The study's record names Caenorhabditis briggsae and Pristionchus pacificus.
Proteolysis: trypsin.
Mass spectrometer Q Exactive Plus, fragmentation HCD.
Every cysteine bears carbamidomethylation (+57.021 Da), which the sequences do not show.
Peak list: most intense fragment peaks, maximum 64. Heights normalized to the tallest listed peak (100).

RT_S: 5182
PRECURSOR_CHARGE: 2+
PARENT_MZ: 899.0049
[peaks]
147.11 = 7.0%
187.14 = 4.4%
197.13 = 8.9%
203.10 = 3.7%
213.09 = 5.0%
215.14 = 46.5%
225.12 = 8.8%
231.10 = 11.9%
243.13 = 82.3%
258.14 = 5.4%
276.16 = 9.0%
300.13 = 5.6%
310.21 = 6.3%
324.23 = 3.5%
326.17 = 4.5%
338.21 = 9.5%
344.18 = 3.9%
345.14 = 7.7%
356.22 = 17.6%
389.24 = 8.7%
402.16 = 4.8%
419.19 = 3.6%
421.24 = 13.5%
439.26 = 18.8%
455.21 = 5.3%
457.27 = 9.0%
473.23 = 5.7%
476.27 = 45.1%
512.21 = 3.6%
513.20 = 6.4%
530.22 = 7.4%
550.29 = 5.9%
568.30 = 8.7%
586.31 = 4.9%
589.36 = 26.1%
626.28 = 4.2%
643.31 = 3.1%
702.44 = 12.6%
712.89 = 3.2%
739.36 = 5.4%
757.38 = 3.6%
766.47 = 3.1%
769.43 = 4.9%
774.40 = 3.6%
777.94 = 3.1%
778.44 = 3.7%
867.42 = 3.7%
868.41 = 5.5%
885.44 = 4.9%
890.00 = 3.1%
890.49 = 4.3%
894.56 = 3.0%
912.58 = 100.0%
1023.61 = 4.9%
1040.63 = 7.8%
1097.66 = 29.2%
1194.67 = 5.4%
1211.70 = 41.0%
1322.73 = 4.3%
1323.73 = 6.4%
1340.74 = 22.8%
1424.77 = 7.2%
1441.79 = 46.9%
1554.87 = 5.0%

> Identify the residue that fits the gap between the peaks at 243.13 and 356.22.
Subtraction gives 113.09, which matches the residue mass of leucine or isoleucine (L/I) (113.08).

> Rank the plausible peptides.
ELITENGQPLLLSLEK
Confidence in the match: confident, 99%

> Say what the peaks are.
mz,ion
912.58,y8
243.13,b2
1441.79,y13
215.14,a2
476.27,y4
1211.70,y11
1097.66,y10
589.36,y5
1340.74,y12
439.26,b4-H2O
356.22,b3
702.44,y6
231.10,internal TE
338.21,b3-H2O
457.27,b4
276.16,y2
225.12,b2-H2O
568.30,b5-H2O
389.24,y3
1040.63,y9
345.14,internal TEN
1424.77,y13-NH3
147.11,y1
1323.73,y12-NH3
300.13,internal NGQ
868.41,b8-NH3
258.14,y2-H2O
1194.67,y11-NH3
739.36,b7-H2O
213.09,internal TE-H2O
1554.87,y14
885.44,b8
586.31,b5
1023.61,y9-NH3
769.43,y14-NH3++
402.16,internal TENG
326.17,internal ITE-H2O
1322.73,y12-H2O
890.49,p-NH3++
344.18,internal ITE
203.10,internal TE-CO
778.44,y14++ isotope
867.42,b8-H2O
757.38,b7
324.23,internal PLL
712.89,y13-NH3++
777.94,y14++
890.00,p-H2O++
894.56,y8-H2O

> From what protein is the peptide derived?
Uncharacterized protein (WBGene00104946, A0A8R1YFW3, Pristionchus pacificus), residues 1137 to 1152.

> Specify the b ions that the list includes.
b2, b3, b4, b5, b7 and b8.

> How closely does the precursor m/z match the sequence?
Expected m/z 899.0038; deviation +1.2 ppm.

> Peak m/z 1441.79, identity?
The annotation at m/z 1441.79 is y13, which stands for the last 13 residues (TENGQPLLLSLEK), charge 1+.